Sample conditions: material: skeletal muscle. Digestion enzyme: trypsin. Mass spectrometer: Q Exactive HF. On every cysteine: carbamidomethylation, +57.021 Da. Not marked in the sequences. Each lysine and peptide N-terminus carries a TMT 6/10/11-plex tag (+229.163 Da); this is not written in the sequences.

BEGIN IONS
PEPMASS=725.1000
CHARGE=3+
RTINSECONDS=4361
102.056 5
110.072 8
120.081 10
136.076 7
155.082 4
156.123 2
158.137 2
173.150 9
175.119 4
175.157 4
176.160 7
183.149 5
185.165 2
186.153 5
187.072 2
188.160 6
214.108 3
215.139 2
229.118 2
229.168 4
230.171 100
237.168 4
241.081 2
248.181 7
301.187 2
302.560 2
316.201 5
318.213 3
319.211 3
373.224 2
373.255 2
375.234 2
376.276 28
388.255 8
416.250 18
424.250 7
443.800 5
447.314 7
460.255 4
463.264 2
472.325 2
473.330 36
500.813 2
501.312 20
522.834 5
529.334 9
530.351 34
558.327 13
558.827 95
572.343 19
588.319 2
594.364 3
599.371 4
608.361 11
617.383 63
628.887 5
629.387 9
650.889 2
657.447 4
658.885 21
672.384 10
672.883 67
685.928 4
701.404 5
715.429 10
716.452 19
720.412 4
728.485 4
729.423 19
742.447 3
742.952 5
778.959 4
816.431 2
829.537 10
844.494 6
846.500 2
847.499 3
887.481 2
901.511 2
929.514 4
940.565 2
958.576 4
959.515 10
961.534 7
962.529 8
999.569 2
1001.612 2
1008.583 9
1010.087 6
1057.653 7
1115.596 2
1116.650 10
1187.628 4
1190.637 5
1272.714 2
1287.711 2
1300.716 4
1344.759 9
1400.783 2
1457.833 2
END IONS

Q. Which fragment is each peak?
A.
y1: 376.28
y2: 473.33
y2^2: 237.17
y3: 530.35
y4: 617.38
y5: 716.45
y6: 829.54
y7: 958.58
y8: 1057.65
y10: 1287.71
b1: 416.25
b2: 529.33
b3^2: 443.80
b4: 1001.61
b4^2: 501.31
b5: 1116.65
b5^2: 558.83
b6^2: 608.36
b7: 1344.76
b7^2: 672.88
b8: 1457.83
b8^2: 729.42
b9^2: 778.96
y4-H2O: 599.37
y7-H2O: 940.57
a1: 388.26
int GP: 155.08
int VE: 229.12
int KDD: 588.32
int LKDD: 701.40
Imm-E: 102.06
whole tag: 230.17

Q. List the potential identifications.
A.
1. WLKDDVELVSGPK (99%)

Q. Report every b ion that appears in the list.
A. b1, b2, b3, b4, b5, b6, b7, b8 and b9.

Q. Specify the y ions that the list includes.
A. y1, y2, y3, y4, y5, y6, y7, y8 and y10.

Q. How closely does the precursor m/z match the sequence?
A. The calculated m/z is 725.0994, so the error is +0.9 ppm.

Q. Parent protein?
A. Titin (Ttn, A2ASS6), residues 6251 to 6263.